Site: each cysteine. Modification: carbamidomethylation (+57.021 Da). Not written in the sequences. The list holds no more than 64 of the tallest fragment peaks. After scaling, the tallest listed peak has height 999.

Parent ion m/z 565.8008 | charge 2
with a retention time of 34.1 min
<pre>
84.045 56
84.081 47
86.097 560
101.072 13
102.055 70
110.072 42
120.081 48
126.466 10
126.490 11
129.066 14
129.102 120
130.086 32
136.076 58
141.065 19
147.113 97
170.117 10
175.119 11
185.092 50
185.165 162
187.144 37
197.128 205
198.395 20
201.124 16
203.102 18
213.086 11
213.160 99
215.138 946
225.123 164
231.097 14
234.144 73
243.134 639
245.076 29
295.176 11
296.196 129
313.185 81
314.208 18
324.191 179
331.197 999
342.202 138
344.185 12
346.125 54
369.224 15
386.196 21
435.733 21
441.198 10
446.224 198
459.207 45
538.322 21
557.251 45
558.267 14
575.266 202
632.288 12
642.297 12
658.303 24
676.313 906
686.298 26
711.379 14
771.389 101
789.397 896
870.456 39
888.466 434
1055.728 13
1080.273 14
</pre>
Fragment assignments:
  331.197 y3
  215.138 a2
  676.313 y6
  789.397 y7
  243.134 b2
  86.097 imm. L/I
  888.466 y8
  575.266 y5
  446.224 y4
  324.191 b3-H2O
  225.123 b2-H2O
  185.165 int LV-CO
  342.202 b3
  129.102 y1-H2O
  771.389 y7-H2O
  213.160 int LV
  147.113 y1
  313.185 y3-H2O
  234.144 y2
  102.055 a1
  84.045 imm. E-H2O
  346.125 int TED
  185.092 int PS
  84.081 imm. K-NH3
  557.251 y5-H2O
  459.207 int LTED
  870.456 y8-H2O
  130.086 y1-NH3
  245.076 int ED
  658.303 y6-H2O
  386.196 y7-H2O(2+)
  435.733 y8-H2O(2+)
  538.322 b5-H2O
  314.208 a3
  203.102 int TE-CO
  231.097 int TE
  213.086 int DP
Peptide candidates:
1. ELVLTEDPSK [high]
Elemental formula: C49H83N11O19
Error: +0.3 ppm
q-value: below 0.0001
Protein: tRNA-dihydrouridine(47) synthase [NAD(P)(+)] (SMACR_05742, A0A8S8ZJN4)
Protein positions: 222-231

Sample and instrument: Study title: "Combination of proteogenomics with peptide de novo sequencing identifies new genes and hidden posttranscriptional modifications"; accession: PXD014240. The sample derives from Sordaria macrospora. Sample conditions: strain: R19027 (wild type); genotype: wild type; genome: PRJNA391581; material: mycelium; time: 7 days; medium: BMM liquid medium; method: trypsin digestion, pH 8. Enzymatic digestion was performed using trypsin.